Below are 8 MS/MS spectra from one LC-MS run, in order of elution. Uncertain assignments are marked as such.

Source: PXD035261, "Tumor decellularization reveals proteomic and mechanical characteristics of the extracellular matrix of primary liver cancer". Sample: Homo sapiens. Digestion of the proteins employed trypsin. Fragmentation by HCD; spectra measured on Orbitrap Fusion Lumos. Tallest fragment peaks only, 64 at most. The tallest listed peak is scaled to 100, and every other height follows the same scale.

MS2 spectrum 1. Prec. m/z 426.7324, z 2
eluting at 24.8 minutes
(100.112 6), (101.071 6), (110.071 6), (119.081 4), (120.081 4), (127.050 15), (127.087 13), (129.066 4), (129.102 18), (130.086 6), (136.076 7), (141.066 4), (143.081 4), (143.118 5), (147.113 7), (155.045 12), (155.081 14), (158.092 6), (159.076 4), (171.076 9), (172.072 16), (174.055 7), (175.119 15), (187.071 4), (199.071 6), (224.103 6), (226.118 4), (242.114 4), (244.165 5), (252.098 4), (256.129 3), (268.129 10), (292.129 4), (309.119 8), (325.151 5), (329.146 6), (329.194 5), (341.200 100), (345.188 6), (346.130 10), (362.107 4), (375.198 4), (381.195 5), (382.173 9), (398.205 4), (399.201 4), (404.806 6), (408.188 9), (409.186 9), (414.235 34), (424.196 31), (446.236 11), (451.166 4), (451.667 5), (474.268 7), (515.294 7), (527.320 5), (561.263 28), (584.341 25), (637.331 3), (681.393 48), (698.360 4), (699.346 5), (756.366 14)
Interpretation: GNPGLP[Oxidation]GPK
Confidence: likely
Peaks accounted for: 147.113 is y1 | 244.165 is y2 | 414.235 is y4 | 527.320 is y5 | 584.341 is y6 | 681.393 is y7 | 341.200 is y7 2+ | 172.072 is b2 | 129.102 is y1-H2O | 130.086 is y1-NH3 | 155.045 is b2-NH3 | 252.098 is b3-NH3 | 309.119 is b4-NH3 | 127.087 is int. PG-CO | 143.081 is int. P[Oxidation]G-CO | 155.081 is int. PG | 171.076 is int. P[Oxidation]G | 268.129 is int. P[Oxidation]GP

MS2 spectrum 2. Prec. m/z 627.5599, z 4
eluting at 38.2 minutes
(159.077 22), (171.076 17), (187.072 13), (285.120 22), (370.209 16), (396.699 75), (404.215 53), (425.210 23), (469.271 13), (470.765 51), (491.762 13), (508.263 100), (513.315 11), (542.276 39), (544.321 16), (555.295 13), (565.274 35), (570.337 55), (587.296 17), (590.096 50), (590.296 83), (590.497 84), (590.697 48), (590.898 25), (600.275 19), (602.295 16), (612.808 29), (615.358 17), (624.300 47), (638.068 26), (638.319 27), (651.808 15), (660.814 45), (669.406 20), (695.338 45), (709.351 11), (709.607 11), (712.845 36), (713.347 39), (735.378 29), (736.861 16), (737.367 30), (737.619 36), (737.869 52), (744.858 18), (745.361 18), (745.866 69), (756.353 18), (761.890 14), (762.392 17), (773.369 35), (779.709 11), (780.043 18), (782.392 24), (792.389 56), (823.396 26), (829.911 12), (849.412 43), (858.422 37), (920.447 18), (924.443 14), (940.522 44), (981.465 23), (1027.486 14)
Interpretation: GIP[Oxidation]GSHGLP[Oxidation]GPKGETGP[Oxidation]AGP[Oxidation]AGYP[Oxidation]GAK
Confidence: long shot
Other contenders: GIP[Oxidation]GSHGLP[Oxidation]GP[Oxidation]KGETGPAGP[Oxidation]AGYP[Oxidation]GAK, long shot
Positional isomers that this scan does not fully resolve.
Peaks accounted for for the first candidate: 792.389 is y8 | 396.699 is y8 2+ | 849.412 is y9 | 425.210 is y9 2+ | 920.447 is y10 | 660.814 is y14 2+ | 779.709 is y25 3+ | 565.274 is b6 | 735.378 is b8 | 709.351 is b15 2+ | 737.869 is b16 2+ | 829.911 is b18 2+ | 858.422 is b19 2+ | 370.209 is y4-H2O | 651.808 is y14-H2O 2+ | 744.858 is y16-NH3 2+ | 745.361 is y16-NH3 2+ M+1 | 780.043 is y25 3+ M+1

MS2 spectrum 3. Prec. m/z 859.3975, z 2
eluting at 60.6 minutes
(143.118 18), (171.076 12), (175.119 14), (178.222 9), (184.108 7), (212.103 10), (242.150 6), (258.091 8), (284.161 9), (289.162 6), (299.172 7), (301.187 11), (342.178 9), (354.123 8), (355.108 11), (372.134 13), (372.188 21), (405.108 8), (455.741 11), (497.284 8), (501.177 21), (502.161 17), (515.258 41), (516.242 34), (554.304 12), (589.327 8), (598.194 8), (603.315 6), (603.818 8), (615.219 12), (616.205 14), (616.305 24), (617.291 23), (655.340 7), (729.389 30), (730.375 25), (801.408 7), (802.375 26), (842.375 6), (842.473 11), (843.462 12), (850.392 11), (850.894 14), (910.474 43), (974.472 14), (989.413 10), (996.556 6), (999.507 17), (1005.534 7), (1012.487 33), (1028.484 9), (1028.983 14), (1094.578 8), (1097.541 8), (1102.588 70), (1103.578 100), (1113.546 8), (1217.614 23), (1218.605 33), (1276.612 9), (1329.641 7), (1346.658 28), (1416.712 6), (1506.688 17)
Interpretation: NPC[Carbamidomethyl]Q[Deamidated]DPYILTPENR
Confidence: near certain
Protein match: EGF-containing fibulin-like extracellular matrix protein 1 (EFEMP1, Q12805); Order not shown by the fragments: P11-E12
Peaks accounted for: 175.119 is y1 | 289.162 is y2 | 515.258 is y4 | 616.305 is y5 | 729.389 is y6 | 842.473 is y7 | 1005.534 is y8 | 1102.588 is y9 | 1217.614 is y10 | 1346.658 is y11 | 1506.688 is y12 | 802.375 is y13 2+ | 212.103 is b2 | 372.134 is b3 | 501.177 is b4 | 616.205 is b5 | 1329.641 is y11-NH3 | 354.123 is b3-H2O | 355.108 is b3-NH3 | 598.194 is b5-H2O | 184.108 is a2 | 850.392 is p-H2O 2+ | 258.091 is int. PC[Carbamidomethyl] | 405.108 is int. C[Carbamidomethyl]Q[Deamidated]D | 502.161 is int. PC[Carbamidomethyl]Q[Deamidated]D | 850.894 is p-H2O 2+ M+1

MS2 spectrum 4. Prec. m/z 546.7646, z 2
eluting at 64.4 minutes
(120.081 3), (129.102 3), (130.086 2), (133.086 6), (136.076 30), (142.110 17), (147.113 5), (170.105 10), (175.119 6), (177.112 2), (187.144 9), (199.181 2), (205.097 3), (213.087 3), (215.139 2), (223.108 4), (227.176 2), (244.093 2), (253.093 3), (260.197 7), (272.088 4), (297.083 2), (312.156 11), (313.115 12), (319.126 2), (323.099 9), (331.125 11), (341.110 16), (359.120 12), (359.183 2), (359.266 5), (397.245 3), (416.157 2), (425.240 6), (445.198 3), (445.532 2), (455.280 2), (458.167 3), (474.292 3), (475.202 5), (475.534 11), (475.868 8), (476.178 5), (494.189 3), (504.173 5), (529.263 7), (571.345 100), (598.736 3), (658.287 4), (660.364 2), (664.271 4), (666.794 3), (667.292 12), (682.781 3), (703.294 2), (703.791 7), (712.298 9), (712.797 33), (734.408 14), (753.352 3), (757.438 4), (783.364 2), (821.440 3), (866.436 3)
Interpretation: ENDYPDVLK
Confidence: near certain
Protein match: Protein diaphanous homolog 1 (DIAPH1, O60610); Order not shown by the fragments: E1-N2
Peaks accounted for: 147.113 is y1 | 260.197 is y2 | 359.266 is y3 | 474.292 is y4 | 571.345 is y5 | 734.408 is y6 | 244.093 is b2 | 359.120 is b3 | 129.102 is y1-H2O | 130.086 is y1-NH3 | 341.110 is b3-H2O | 504.173 is b4-H2O | 331.125 is a3 | 213.087 is int. PD | 312.156 is int. PDV | 425.240 is int. PDVL | 136.076 is immonium Y

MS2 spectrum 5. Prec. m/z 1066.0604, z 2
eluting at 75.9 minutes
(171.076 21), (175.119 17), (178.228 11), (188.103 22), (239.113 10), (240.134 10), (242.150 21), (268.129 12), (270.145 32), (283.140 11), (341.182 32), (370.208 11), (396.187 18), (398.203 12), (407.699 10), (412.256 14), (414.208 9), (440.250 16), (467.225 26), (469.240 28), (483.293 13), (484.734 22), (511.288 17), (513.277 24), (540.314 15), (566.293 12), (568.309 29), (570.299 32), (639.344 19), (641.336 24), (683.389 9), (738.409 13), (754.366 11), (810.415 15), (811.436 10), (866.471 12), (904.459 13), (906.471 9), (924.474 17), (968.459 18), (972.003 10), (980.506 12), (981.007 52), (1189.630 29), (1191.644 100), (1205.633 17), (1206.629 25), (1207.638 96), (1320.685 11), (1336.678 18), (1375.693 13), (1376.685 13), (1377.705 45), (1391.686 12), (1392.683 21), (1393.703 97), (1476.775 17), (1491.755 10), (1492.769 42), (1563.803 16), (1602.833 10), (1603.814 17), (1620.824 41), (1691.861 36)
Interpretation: GLP[Oxidation]GVAGAVGEP[Oxidation]GP[Oxidation]LGIAGPP[Oxidation]GAR
Confidence: likely
Peaks accounted for: 175.119 is y1 | 513.277 is y5 | 570.299 is y6 | 641.336 is y7 | 811.436 is y9 | 1207.638 is y13 | 1336.678 is y14 | 1393.703 is y15 | 1492.769 is y16 | 1563.803 is y17 | 1620.824 is y18 | 1691.861 is y19 | 981.007 is y22 2+ | 341.182 is b4 | 440.250 is b5 | 511.288 is b6 | 568.309 is b7 | 639.344 is b8 | 738.409 is b9 | 924.474 is b11 | 1320.685 is b15 | 1377.705 is b16 | 1375.693 is y15-H2O | 1376.685 is y15-NH3 | 1602.833 is y18-H2O | 1603.814 is y18-NH3 | 972.003 is y22-H2O 2+ | 906.471 is b11-H2O | 412.256 is a5 | 483.293 is a6 | 540.314 is a7 | 171.076 is int. P[Oxidation]G | 242.150 is int. GIA | 268.129 is int. GPP[Oxidation] | 270.145 is int. P[Oxidation]GV | 398.203 is int. P[Oxidation]GVAG | 469.240 is int. P[Oxidation]GVAGA

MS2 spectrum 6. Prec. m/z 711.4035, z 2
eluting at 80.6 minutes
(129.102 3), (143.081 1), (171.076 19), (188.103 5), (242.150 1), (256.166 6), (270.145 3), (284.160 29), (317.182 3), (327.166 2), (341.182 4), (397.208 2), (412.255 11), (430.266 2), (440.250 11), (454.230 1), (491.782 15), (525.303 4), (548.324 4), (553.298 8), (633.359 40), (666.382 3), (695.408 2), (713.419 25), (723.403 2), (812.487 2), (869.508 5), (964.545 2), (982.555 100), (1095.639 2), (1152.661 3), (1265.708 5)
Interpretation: GVP[Oxidation]GLP[Oxidation]GVP[Oxidation]GLLGP[Oxidation]K
Confidence: likely
Peaks accounted for: 317.182 is y3 | 430.266 is y4 | 713.419 is y7 | 812.487 is y8 | 869.508 is y9 | 982.555 is y10 | 491.782 is y10 2+ | 1095.639 is y11 | 548.324 is y11 2+ | 1152.661 is y12 | 1265.708 is y13 | 633.359 is y13 2+ | 270.145 is b3 | 327.166 is b4 | 440.250 is b5 | 553.298 is b6 | 412.255 is y4-H2O | 129.102 is a2 | 242.150 is a3 | 525.303 is a6 | 143.081 is int. P[Oxidation]G-CO | 171.076 is int. P[Oxidation]G | 284.160 is int. P[Oxidation]GL | 341.182 is int. GLP[Oxidation]G | 397.208 is int. P[Oxidation]GLP[Oxidation] | 454.230 is int. P[Oxidation]GLP[Oxidation]G

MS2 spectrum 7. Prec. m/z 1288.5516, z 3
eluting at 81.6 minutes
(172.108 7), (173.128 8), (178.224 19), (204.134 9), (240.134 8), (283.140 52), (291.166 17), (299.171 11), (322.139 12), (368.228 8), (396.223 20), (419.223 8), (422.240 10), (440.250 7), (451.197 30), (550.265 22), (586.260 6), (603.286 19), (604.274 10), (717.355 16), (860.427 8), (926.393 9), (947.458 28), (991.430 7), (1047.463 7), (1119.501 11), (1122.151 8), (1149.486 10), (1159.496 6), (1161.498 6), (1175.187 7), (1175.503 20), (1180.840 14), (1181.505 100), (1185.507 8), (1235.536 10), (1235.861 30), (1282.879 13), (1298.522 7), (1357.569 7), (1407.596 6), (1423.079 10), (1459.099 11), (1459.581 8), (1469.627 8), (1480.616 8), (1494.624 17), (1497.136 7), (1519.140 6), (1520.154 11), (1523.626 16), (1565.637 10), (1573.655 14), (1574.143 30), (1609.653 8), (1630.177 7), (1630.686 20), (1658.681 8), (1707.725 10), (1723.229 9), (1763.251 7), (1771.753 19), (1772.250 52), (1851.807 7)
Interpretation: SAYPGQITSNMFC[Carbamidomethyl]AGYLEGGKDSC[Carbamidomethyl]QGDSGGPVVC[Carbamidomethyl]SGK plus a sodium ion in place of a proton (+21.982 Da), site not determined
Confidence: very likely
Protein match: Serine protease 1 (PRSS1, P00760)
Peaks accounted for: 204.134 is y2 | 291.166 is y3 | 451.197 is y4 | 550.265 is y5 | 860.427 is y9 | 947.458 is y10 | 1119.501 is y12 | 1407.596 is y14 | 1494.624 is y15 | 1609.653 is y16 | 1851.807 is y19 | 926.393 is y19 2+ | 1357.569 is y26 2+ | 1423.079 is y27 2+ | 1523.626 is y29 2+ | 1574.143 is y30 2+ | 1630.686 is y31 2+ | 1723.229 is y33 2+ | 1771.753 is y34 2+ | 1181.505 is y34 3+ | 1235.861 is y35 3+ | 322.139 is b3 | 604.274 is b6 | 717.355 is b7 | 1185.507 is b22 2+ | 1459.099 is b27 2+ | 1159.496 is y23-H2O 2+ | 1565.637 is y30-NH3 2+ | 1763.251 is y34-NH3 2+ | 586.260 is b6-H2O | 1282.879 is p-NH3 3+ | 283.140 is int. PGQ | 299.171 is int. GQI | 396.223 is int. PGQI | 1772.250 is y34 2+ M+1

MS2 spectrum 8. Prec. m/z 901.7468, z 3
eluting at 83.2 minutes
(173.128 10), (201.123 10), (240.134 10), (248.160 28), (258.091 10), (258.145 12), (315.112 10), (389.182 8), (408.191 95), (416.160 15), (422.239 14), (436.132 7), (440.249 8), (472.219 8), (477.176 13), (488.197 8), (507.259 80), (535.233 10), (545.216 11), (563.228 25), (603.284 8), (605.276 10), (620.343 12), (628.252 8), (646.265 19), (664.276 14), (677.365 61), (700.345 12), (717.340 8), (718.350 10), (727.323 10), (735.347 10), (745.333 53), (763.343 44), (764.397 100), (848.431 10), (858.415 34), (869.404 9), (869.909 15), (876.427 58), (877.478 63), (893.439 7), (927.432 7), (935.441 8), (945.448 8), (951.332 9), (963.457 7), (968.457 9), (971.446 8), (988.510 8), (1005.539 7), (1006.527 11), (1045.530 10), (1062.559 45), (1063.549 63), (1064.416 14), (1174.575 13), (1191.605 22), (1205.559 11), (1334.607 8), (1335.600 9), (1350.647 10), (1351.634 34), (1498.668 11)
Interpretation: TGPC[Carbamidomethyl]FTVISNQM[Oxidation]C[Carbamidomethyl]QGQ[Deamidated]LSGIVC[Carbamidomethyl]TK
Confidence: likely
Other contenders: TGPC[Carbamidomethyl]FTVISNQM[Oxidation]C[Carbamidomethyl]Q[Deamidated]GQLSGIVC[Carbamidomethyl]TK, long shot
Positional isomers that this scan does not fully resolve.
Protein match: Fibrillin-1 (FBN1, P35555)
Peaks accounted for for the first candidate: 248.160 is y2 | 408.191 is y3 | 507.259 is y4 | 620.343 is y5 | 677.365 is y6 | 764.397 is y7 | 877.478 is y8 | 1006.527 is y9 | 1063.549 is y10 | 1191.605 is y11 | 1351.634 is y12 | 1498.668 is y13 | 416.160 is b4 | 563.228 is b5 | 664.276 is b6 | 763.343 is b7 | 876.427 is b8 | 963.457 is b9 | 1205.559 is b11 | 988.510 is y9-H2O | 1045.530 is y10-H2O | 1174.575 is y11-NH3 | 545.216 is b5-H2O | 646.265 is b6-H2O | 745.333 is b7-H2O | 858.415 is b8-H2O | 945.448 is b9-H2O | 535.233 is a5 | 735.347 is a7 | 848.431 is a8 | 173.128 is int. TV-CO | 201.123 is int. TV | 240.134 is int. LSG-H2O | 258.091 is int. PC[Carbamidomethyl] | 258.145 is int. LSG | 315.112 is int. GPC[Carbamidomethyl] | 436.132 is int. QM[Oxidation]C[Carbamidomethyl] | 477.176 is int. SNQM[Oxidation] | 605.276 is int. PC[Carbamidomethyl]FTV